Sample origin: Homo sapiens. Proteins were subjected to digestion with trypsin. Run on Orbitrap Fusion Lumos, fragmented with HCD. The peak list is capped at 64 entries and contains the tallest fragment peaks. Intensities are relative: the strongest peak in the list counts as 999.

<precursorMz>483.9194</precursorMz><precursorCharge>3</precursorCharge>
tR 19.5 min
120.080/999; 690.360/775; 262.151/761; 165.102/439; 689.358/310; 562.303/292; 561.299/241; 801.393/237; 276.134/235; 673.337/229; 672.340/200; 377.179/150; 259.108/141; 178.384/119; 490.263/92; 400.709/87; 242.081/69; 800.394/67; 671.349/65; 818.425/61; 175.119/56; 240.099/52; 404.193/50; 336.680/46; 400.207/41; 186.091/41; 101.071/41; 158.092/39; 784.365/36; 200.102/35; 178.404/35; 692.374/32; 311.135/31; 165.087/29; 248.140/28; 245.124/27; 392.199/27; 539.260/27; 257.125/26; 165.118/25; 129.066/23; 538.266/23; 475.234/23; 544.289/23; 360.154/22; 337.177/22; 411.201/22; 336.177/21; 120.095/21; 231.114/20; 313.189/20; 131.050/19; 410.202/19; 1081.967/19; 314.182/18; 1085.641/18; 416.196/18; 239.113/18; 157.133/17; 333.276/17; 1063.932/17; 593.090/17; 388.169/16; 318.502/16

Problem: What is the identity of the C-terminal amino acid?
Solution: Arginine, R.

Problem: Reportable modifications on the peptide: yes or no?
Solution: Modifications to report: none.

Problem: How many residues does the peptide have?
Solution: Its length is 11 residues.

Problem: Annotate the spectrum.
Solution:
120.080  Imm-F
690.360  b5
262.151  y2
801.393  b6-H2O
673.337  b5-NH3
672.340  b5-H2O
175.119  y1
336.680  b5-H2O(2+)
101.071  Imm-Q
158.092  y1-NH3
245.124  y2-NH3
392.199  y9(3+)
257.125  internal QQ
538.266  b8(2+)
544.289  b4-NH3
410.202  b6(2+)

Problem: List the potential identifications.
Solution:
- KFREEEQQLSR (probable)
Probably co-isolated: FQQAIDSR (2+), giving b2 276.134, y3 377.179, b3 404.193, y4 490.263, y5 561.299, y6 689.358